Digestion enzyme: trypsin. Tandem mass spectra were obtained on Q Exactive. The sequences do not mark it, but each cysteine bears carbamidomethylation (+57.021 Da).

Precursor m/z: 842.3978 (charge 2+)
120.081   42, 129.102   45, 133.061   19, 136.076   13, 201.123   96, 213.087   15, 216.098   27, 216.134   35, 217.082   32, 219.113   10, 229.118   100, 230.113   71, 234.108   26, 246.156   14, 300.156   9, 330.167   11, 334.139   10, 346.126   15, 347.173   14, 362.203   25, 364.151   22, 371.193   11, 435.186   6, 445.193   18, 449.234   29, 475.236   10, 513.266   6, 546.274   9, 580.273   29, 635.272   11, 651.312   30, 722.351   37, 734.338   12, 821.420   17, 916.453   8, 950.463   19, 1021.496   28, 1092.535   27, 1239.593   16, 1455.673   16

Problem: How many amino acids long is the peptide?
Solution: Its length is 16 residues.

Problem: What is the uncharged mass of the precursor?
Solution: 1682.781 Da [(m/z − 1.00728) × 2].

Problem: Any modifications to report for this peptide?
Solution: No, there is none to report.

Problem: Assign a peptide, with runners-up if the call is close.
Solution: {"VETDFAAEVAAMSKQS": 0.99}

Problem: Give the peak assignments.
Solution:
* 229.118 = b2
* 201.123 = a2
* 120.081 = Imm-F
* 722.351 = y7
* 216.134 = internal-SK
* 217.082 = y2-NH3
* 651.312 = y6
* 449.234 = y4
* 580.273 = y5
* 1021.496 = y10
* 216.098 = y2-H2O
* 1092.535 = y11
* 234.108 = y2
* 362.203 = y3
* 364.151 = internal-TDF
* 950.463 = y9
* 445.193 = b4
* 821.420 = y8
* 1455.673 = y14
* 1239.593 = y12
* 346.126 = internal-ETD
* 347.173 = internal-MSK
* 734.338 = b7
* 330.167 = b3
* 371.193 = internal-AAEV
* 219.113 = internal-FA
* 475.236 = internal-MSKQ
* 334.139 = internal-DFA
* 300.156 = internal-AEV
* 435.186 = internal-TDFA

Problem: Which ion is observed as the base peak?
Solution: The peak at m/z 229.118 belongs to b2, i.e. the first 2 residues (VE), charge 1+.